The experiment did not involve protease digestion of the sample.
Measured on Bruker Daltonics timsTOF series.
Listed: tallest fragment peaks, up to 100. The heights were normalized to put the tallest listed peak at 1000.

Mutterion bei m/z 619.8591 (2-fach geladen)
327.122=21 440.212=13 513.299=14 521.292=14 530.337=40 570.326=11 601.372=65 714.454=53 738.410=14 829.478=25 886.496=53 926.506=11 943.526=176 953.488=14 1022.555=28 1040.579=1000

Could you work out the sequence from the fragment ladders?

The precursor sits at m/z 619.8591 with charge 2+, so the neutral mass is 1237.704 Da.

y fragments, read from the C-terminus, starting with one water and one proton (19.018):
y(n) 530.337: +511.319 = residues left unassigned
y(n) 601.372: +71.035 = A
y(n) 714.454: +113.082 = L/I
y(n) 829.478: +115.024 = D
y(n) 886.496: +57.018 = G
y(n) 943.526: +57.030 = G
y(n) 1040.579: +97.053 = P
From the final y ion to the full peptide (MH+): 198.13 = possibly V + V

Combined: [198.13]PGGDLA[511.319]. These steps give only the mass of each gap. L is written for L/I.

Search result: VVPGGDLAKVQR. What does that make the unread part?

The gap of 198.13 is VV, calculated 198.137.
The gap of 511.319 is KVQR, calculated 511.323.
Whole peptide: calculated 1237.714 Da, measured 1237.704.

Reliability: 99%
Peaks accounted for:
| m/z | ion |
|---|---|
| 530.34 | y4 |
| 601.37 | y5 |
| 714.45 | y6 |
| 829.48 | y7 |
| 886.50 | y8 |
| 943.53 | y9 |
| 1040.58 | y10 |
| 570.33 | y11²⁺ |
| 926.51 | y9-NH3 |
| 1022.56 | y10-H2O |
| 327.12 | internal PGGD |
| 440.21 | internal PGGDL |